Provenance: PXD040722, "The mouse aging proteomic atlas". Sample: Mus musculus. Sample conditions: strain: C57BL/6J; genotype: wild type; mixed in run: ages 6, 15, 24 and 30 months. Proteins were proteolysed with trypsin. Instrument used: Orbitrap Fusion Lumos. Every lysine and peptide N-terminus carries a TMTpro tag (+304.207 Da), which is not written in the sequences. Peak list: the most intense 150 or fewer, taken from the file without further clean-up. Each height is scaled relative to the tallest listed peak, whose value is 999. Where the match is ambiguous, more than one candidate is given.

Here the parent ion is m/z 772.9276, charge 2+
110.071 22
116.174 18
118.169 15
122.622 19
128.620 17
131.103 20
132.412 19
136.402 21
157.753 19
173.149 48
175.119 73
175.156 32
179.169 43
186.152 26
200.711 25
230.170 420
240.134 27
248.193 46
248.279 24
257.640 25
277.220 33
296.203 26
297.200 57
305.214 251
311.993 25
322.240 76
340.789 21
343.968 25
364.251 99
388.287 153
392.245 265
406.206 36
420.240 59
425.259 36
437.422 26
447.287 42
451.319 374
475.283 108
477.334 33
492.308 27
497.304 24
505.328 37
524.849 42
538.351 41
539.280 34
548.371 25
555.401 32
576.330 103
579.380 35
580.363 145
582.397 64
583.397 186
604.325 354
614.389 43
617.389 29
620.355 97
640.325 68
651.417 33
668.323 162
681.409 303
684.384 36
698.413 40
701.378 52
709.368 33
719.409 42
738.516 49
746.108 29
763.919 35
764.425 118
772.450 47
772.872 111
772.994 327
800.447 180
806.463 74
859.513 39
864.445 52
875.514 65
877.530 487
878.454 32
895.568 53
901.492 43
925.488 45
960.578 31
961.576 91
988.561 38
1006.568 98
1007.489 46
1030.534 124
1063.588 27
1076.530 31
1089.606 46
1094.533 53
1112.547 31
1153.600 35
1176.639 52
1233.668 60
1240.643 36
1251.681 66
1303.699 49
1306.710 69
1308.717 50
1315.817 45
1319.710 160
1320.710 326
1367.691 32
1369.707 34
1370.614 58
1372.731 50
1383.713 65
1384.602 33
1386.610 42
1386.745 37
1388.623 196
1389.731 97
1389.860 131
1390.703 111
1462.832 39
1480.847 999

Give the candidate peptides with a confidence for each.
SM[+15.9949]EPVTEK
Probability correct: 99%

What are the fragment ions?
intact tag (305.214) | a(1) (364.251) | b(1) (392.245) | y(1) (451.319) | b(2)-CH4SO (475.283) | b(2) (539.280) | y(2) (580.363) | b(3)-CH4SO (604.325) | a(3) (640.325) | b(3) (668.323) | y(3) (681.409) | b(4)-CH4SO (701.378) | precursor-H2O 2+ (763.919) | b(5)-CH4SO (800.447) | y(5)-H2O (859.513) | b(5) (864.445) | y(5) (877.530) | b(6)-CH4SO (901.492) | y(6)-H2O (988.561) | y(6) (1006.568) | b(7)-CH4SO (1030.534) | b(7)-H2O (1076.530) | y(7)-CH4SO (1089.606) | b(7) (1094.533) | y(7) (1153.600)

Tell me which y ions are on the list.
y1, y2, y3, y5, y6 and y7.